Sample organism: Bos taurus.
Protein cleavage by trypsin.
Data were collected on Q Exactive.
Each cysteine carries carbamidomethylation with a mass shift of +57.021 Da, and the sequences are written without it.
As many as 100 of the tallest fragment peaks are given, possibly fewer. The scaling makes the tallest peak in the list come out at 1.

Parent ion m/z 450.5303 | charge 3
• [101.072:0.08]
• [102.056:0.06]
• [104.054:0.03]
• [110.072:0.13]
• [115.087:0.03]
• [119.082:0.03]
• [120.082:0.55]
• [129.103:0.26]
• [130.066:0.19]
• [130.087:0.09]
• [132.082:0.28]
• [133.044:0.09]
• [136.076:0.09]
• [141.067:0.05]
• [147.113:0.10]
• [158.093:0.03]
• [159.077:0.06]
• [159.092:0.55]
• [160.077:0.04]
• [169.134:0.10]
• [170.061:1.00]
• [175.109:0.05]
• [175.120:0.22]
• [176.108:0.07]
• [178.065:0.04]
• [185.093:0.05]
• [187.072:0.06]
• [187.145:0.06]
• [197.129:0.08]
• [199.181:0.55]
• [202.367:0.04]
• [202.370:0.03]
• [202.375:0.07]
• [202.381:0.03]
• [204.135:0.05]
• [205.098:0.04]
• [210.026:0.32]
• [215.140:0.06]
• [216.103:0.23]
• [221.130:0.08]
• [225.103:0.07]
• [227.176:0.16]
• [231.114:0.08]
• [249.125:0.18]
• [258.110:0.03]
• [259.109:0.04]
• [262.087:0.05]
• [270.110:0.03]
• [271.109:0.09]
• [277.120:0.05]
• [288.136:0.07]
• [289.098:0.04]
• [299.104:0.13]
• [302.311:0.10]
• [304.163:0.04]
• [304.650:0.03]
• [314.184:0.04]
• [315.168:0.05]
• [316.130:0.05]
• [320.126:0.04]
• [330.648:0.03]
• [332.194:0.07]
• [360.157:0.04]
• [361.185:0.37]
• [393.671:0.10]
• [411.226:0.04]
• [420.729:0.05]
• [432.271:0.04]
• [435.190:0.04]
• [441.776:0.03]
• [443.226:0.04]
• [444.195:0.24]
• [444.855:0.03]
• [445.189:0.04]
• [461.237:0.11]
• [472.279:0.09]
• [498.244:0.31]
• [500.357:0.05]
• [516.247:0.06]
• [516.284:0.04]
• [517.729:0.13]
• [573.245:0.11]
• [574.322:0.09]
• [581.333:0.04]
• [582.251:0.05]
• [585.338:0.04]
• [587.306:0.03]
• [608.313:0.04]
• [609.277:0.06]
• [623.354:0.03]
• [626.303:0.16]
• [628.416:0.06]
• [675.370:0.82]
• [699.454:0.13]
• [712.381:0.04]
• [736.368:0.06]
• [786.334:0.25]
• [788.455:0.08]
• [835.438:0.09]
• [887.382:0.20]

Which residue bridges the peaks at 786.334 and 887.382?
A residue mass of 101.048, that of threonine (T), matches the observed gap of 101.048.

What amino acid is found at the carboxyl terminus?
Arginine [R].

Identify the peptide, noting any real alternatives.
WEFTCQHGER
P(correct): 99%

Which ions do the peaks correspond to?
imm(Q) 101.072
imm(E) 102.056
imm(H) 110.072
imm(F) 120.082
imm(C(cam)) 133.044
y1-NH3 158.093
imm(W) 159.092
y1 175.120
a2 288.136
y2 304.163
y5-H2O++ 304.650
b2 316.130
y3 361.185
y6++ 393.671
y7-H2O++ 435.190
y7++ 444.195
precursor-NH3+++ 444.855
b3-H2O 445.189
y4 498.244
y8++ 517.729
y9-H2O++ 573.245
y9++ 582.251
y5-NH3 609.277
y5 626.303
y6 786.334
y7 887.382

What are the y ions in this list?
y1, y2, y3, y4, y5, y6, y7, y8 and y9.

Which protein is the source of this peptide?
Gamma-interferon-inducible lysosomal thiol reductase (IFI30, A6QPN6), residues 107 to 116.

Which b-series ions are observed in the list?
b2.